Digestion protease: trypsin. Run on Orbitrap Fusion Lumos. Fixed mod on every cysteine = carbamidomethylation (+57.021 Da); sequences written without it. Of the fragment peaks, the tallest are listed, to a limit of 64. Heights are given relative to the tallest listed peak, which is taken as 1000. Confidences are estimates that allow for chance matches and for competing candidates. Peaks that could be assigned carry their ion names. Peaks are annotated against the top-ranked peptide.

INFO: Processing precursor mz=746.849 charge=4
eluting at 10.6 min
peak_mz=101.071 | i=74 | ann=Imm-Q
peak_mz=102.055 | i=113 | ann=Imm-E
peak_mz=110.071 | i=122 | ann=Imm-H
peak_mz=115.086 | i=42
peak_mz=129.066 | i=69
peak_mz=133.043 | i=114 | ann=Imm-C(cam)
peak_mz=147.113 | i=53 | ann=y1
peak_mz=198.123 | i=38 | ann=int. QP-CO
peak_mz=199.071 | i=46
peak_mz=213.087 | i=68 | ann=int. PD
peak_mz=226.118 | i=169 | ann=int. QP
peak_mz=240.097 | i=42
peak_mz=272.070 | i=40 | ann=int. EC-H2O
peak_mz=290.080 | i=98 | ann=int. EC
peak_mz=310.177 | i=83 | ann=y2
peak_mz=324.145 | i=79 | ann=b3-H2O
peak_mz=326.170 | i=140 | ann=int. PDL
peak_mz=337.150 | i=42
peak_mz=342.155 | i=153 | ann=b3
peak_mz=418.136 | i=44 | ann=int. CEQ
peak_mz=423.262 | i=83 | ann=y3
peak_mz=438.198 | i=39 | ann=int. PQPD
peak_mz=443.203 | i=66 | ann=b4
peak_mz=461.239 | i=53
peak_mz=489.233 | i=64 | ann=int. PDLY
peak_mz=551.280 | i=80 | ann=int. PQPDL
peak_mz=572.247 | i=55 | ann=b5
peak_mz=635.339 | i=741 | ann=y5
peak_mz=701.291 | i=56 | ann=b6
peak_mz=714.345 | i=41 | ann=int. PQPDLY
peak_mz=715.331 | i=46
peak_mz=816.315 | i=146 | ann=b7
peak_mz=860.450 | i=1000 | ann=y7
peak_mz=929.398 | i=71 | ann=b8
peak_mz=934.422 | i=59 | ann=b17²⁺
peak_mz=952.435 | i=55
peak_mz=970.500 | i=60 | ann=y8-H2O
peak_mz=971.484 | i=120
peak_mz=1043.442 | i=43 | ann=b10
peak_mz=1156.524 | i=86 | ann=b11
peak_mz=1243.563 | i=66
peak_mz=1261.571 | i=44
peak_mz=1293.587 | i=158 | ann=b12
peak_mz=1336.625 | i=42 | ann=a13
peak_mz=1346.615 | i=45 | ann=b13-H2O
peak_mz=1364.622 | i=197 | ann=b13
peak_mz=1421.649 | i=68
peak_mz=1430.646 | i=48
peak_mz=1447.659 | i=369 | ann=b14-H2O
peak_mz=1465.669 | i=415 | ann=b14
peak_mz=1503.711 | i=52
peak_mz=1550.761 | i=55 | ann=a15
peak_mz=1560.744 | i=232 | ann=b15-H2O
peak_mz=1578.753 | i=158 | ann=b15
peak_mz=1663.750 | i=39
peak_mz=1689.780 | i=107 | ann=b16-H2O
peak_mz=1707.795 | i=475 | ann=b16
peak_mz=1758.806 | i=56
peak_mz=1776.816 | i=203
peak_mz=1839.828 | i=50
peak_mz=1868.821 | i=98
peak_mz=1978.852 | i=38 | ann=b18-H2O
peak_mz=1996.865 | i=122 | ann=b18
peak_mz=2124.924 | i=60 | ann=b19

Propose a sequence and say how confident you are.
1. GFHTEEDIGGLHATIECEQPQPDLYK (very high, 99%)

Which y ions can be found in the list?
y1, y2, y3, y5 and y7.

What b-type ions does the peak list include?
b3, b4, b5, b6, b7, b8, b10, b11, b12, b13, b14, b15, b16, b17, b18 and b19.

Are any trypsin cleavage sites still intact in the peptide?
No site was missed.

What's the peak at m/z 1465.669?
It is b14 at m/z 1465.669: the first 14 residues (GFHTEEDIGGLHAT), charge 1+.